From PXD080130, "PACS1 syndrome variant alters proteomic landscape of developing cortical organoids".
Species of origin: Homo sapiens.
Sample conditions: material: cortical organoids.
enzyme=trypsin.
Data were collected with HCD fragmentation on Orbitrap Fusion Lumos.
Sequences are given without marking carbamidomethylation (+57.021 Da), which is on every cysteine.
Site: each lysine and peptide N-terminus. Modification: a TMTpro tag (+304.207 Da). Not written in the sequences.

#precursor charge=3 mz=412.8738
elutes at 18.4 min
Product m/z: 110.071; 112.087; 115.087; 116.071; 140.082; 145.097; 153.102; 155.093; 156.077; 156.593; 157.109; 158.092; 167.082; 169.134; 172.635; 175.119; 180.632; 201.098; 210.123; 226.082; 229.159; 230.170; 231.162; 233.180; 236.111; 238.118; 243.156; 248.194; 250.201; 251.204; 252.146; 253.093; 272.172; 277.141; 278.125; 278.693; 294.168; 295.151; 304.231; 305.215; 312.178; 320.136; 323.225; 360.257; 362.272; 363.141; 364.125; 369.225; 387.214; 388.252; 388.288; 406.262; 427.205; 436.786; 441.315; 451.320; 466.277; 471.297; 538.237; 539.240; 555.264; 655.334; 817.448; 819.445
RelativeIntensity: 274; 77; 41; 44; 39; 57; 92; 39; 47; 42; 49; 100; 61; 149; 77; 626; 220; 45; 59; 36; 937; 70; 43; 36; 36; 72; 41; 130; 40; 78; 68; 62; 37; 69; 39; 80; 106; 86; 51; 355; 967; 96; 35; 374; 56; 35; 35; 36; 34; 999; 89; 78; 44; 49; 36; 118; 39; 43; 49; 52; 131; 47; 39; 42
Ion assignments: y1 +R 175.119, y2 +H 312.178, y2^2 156.593, y3 +D 427.205, y4 +Q 555.264, y1-H2O 157.109, y1-NH3 158.092, y2-H2O 294.168, y2-NH3 295.151, y4-NH3 538.237, immonium H 110.071, immonium R-NH3 112.087, tag ion 305.215
What it could be:
1. T(+79.97)PVQDHR [98%]
Mods: phosphorylation on T1
Mass error: +0.9 ppm
Intensity explained: 36%
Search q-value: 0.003
Source protein: Microtubule-associated protein 1B (MAP1B, P46821)
Protein positions: 1633-1639
Organism: Homo sapiens
Neutral mass: 1235.600 Da
Order not fixed by the main ion series: T1-V3